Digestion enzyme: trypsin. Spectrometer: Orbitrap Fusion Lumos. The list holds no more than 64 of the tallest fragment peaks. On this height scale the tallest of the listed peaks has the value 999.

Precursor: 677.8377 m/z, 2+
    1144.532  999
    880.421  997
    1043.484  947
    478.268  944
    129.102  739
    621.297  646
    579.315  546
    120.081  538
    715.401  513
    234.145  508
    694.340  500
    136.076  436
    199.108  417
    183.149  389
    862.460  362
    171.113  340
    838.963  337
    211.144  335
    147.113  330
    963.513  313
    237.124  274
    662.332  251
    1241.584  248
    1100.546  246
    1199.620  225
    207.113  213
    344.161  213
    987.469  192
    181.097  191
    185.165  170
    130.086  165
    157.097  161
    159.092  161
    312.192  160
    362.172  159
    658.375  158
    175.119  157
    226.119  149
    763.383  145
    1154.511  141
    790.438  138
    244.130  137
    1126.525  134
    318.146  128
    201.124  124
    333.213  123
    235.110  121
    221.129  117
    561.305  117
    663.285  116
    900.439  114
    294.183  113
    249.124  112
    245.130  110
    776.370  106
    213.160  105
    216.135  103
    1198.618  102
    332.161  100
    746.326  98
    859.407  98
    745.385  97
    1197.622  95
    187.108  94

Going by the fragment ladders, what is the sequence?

Precursor m/z 677.8377, charge 2+, neutral mass 1353.661 Da.

We read the y series from the C-terminus, starting from water plus a proton (19.018):
y1 147.113: +128.095 = K
y2 234.145: +87.032 = S
y4 478.268: +244.123 = tentatively F + P, or L/I + M, order unknown
y5 579.315: +101.047 = T
y6 694.340: +115.025 = D
y7 880.421: +186.081 = W
y8 1043.484: +163.063 = Y
y9 1144.532: +101.048 = T
y10 1241.584: +97.052 = P
What is left from the last y ion to MH+: 113.08 = L/I

From a start of one proton (1.007), the b ions read from the N-terminal end:
b2 211.144: +210.137 = tentatively L/I + P, order unknown
b3 312.192: +101.048 = T
b(n) 776.370: +464.178 = an unassigned stretch

Putting the steps together: LPTYWDT<244.123>SK. This is not a full sequence. L is written for L/I.

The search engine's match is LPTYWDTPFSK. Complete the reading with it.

PF weighs 244.121, for the gap of 244.123.
Its calculated mass is 1353.661 Da, and the precursor gives 1353.661.

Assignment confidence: 0.99
Ion assignments: 1144.532 = y9; 880.421 = y7; 1043.484 = y8; 478.268 = y4; 129.102 = y1-H2O; 621.297 = y10^2+; 579.315 = y5; 120.081 = imm F; 234.145 = y2; 694.340 = y6; 136.076 = imm Y; 199.108 = PT internal; 183.149 = a2; 171.113 = PT-CO internal; 211.144 = b2; 147.113 = y1; 1241.584 = y10; 207.113 = FS-CO internal; 344.161 = PTY-H2O internal; 181.097 = PT-H2O internal; 130.086 = y1-NH3; 159.092 = imm W; 312.192 = b3; 362.172 = PTY internal; 1126.525 = y9-H2O; 235.110 = FS internal; 561.305 = y5-H2O; 294.183 = b3-H2O; 245.130 = PF internal; 776.370 = b6; 216.135 = y2-H2O; 332.161 = PFS internal; 859.407 = b7-H2O